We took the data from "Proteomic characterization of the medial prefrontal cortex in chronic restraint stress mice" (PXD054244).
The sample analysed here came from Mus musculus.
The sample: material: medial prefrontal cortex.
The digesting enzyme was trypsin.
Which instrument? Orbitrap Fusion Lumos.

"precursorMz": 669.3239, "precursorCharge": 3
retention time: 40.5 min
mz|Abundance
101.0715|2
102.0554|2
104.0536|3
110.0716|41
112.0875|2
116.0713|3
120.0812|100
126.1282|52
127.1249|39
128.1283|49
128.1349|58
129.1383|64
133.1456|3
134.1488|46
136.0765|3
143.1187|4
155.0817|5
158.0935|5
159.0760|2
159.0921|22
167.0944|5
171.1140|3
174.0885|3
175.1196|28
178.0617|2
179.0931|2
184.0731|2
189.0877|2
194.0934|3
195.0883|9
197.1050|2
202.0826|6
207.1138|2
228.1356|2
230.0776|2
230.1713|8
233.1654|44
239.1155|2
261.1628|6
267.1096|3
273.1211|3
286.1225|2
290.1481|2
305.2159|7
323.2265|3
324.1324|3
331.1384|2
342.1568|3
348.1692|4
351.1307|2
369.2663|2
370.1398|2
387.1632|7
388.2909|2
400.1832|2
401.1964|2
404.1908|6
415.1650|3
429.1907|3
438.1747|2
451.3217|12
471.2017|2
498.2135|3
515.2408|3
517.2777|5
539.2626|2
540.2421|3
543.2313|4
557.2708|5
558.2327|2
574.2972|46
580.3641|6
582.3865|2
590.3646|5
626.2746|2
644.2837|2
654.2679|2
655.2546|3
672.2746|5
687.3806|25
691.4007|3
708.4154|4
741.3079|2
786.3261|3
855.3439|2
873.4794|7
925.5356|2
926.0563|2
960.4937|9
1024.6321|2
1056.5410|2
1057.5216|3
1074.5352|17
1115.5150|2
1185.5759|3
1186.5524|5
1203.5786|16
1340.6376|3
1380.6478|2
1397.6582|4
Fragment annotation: 175.1196: y1 +R | 290.1481: y2 +D | 404.1908: y3 +N | 517.2777: y4 +L | 574.2972: y5 +G | 687.3806: y6 +I | 960.4937: y8 +SW | 1074.5352: y9 +N | 1203.5786: y10 +E | 1340.6376: y11 +H | 1397.6582: y12 +G | 261.1628: b2 +FI | 158.0935: y1-NH3 | 273.1211: y2-NH3 | 387.1632: y3-NH3 | 557.2708: y5-NH3 | 1185.5759: y10-H2O | 1186.5524: y10-NH3 | 233.1654: a2 | 143.1187: int(IG-CO) | 167.0944: int(GH-CO) | 171.1140: int(IG) | 174.0885: int(NS-CO) | 184.0731: int(NS-H2O) | 195.0883: int(GH) | 202.0826: int(NS) | 228.1356: int(IN) | 230.0776: int(ND) | 239.1155: int(HE-CO) | 267.1096: int(HE) | 324.1324: int(GHE) | 342.1568: int(FGH) | 400.1832: int(GLND) | 429.1907: int(SFGH) | 438.1747: int(GHEN) | 471.2017: int(FGHE) | 102.0554: Imm-E | 110.0716: Imm-H | 112.0875: Imm-R-NH3 | 120.0812: Imm-F | 159.0921: Imm-W
Peptide: FINSFGHENSWIGLNDR [0.99]
Precursor mass error: +2.8 ppm | Cleavages seen: 12 of 16 | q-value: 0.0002 | Species: Mus musculus | Neutral mass: 2004.950 Da | Residues the ladder does not order: F1-I2, N3-F5, S10-W11